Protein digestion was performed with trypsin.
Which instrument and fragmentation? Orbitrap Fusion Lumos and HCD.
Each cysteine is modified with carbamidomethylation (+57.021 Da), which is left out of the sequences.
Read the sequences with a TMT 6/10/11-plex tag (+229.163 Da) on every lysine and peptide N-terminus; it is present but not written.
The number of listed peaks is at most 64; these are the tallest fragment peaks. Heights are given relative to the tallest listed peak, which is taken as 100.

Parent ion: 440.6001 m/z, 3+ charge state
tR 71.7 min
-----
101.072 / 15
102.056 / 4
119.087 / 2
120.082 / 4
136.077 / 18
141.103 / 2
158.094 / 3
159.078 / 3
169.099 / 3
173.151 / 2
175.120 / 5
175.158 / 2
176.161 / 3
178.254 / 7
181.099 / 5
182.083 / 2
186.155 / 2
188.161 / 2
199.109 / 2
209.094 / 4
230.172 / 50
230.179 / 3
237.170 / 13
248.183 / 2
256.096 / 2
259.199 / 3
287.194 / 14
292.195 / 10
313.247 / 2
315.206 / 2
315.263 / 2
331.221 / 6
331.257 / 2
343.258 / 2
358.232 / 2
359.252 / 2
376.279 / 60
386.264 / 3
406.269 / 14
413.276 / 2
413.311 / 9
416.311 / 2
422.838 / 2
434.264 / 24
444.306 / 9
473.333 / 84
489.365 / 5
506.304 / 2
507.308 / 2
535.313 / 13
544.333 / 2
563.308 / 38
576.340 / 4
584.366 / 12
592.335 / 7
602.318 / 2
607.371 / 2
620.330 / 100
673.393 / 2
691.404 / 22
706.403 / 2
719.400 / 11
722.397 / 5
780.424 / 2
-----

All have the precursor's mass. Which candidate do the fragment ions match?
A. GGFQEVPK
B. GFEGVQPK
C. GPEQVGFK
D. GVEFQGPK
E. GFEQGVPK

GFEGVQPK, listed as B. Matched b and y ions by option: 4 for A, 8 for B, 2 for C, 5 for D and 6 for E.

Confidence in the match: almost certain, 99%
Ion assignments:
ion	m/z
y1	376.279
y2	473.333
y2^2+	237.170
b1	287.194
b2	434.264
b3	563.308
b4	620.330
b5	719.400
y1-NH3	359.252
y3-NH3	584.366
b4-H2O	602.318
a1	259.199
a2	406.269
a3	535.313
a4	592.335
a5	691.404
Q immonium	101.072
E immonium	102.056
F immonium	120.082
cleaved tag	230.172